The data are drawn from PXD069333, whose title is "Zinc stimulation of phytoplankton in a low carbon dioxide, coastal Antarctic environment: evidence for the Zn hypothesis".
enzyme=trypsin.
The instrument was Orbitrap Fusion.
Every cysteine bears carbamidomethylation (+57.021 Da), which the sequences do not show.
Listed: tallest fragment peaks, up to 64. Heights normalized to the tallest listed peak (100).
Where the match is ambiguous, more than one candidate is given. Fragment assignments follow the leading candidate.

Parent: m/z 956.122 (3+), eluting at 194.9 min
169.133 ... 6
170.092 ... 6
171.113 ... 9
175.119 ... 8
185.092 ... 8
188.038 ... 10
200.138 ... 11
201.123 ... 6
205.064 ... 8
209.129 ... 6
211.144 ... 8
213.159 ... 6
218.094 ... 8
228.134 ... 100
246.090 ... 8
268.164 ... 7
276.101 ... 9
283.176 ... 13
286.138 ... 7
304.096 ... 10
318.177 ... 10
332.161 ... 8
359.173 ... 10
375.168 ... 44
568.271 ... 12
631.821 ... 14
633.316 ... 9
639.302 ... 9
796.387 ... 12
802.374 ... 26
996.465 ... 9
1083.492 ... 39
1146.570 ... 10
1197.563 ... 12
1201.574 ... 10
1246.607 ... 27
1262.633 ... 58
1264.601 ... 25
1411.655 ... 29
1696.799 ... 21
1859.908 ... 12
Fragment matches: y3 (318.177), y5 (568.271), y6 (639.302), y7 (802.374), y9 (996.465), y10 (1083.492), y13 (1411.655), y16 (1696.799), y17 (1859.908), y23++ (1246.607), b2 (171.113), b3 (228.134), b4 (375.168), a3 (200.138), PS internal (185.092), LS internal (201.123), GM[+15.9949] internal (205.064), AGM[+15.9949] internal (276.101), PSF internal (332.161)
Proposed peptides:
1. VAGM[+15.9949]PSFSTLYTAINTLSGHYASYGNK - 0.90
Theoretical neutral mass: 2865.3643 Da
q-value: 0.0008
Precursor neutral mass: 2865.344 Da